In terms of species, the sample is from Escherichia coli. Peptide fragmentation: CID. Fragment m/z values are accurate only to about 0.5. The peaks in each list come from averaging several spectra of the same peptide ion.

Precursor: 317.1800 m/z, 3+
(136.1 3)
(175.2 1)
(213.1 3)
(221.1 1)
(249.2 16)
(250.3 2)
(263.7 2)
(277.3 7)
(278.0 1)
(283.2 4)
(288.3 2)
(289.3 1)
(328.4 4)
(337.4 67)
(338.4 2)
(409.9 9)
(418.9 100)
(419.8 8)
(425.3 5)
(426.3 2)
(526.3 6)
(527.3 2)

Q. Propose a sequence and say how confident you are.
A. IYFTHLR
Est. probability: 0.99

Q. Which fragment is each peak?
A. 136.1 [Imm-Y] | 175.2 [y1] | 249.2 [a2] | 277.3 [b2] | 288.3 [y2] | 328.4 [y5-H2O 2+] | 337.4 [y5 2+] | 409.9 [y6-H2O 2+] | 418.9 [y6 2+] | 425.3 [y3] | 526.3 [y4] | 527.3 [y4 13C]

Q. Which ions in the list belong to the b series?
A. b2.